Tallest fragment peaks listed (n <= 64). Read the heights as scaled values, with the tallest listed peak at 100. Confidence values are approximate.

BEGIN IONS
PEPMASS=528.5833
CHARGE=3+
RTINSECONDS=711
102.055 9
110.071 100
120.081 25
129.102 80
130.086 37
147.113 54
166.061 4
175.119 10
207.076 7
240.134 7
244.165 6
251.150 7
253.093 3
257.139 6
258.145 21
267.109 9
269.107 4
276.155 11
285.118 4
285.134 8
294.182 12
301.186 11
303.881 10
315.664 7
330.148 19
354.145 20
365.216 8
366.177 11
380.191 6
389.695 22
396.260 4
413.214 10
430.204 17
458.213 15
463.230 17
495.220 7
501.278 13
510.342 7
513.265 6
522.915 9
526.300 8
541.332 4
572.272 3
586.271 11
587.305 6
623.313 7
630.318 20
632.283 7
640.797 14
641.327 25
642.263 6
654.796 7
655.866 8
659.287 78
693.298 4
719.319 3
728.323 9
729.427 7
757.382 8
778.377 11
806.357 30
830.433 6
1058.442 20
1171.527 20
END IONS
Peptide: HRYSDFHDLHEK
Estimated probability: 99%
Close rivals: none
Modifications: none
Error: +0.2 ppm
Share of listed intensity explained: 71%
Organism: Homo sapiens
Peak labels: 147.113 [y1]; 276.155 [y2]; 413.214 [y3]; 526.300 [y4]; 641.327 [y5]; 778.377 [y6]; 389.695 [y6++]; 463.230 [y7++]; 659.287 [b5]; 330.148 [b5++]; 806.357 [b6]; 1058.442 [b8]; 1171.527 [b9]; 586.271 [b9++]; 654.796 [b10++]; 719.319 [b11++]; 129.102 [y1-H2O]; 130.086 [y1-NH3]; 258.145 [y2-H2O]; 623.313 [y5-H2O]; 642.263 [b5-NH3]; 251.150 [internal LH]; 253.093 [internal HD]; 257.139 [internal FH-CO]; 267.109 [internal HE]; 285.134 [internal FH]; 366.177 [internal HDL]; 380.191 [internal LHE]; 495.220 [internal DLHE]; 102.055 [immonium E]; 110.071 [immonium H]; 120.081 [immonium F]

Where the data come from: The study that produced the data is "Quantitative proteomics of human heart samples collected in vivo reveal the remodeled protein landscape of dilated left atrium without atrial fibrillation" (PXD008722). The sample was obtained from Homo sapiens. enzyme=trypsin. Spectra from Q Exactive, fragmentation method HCD.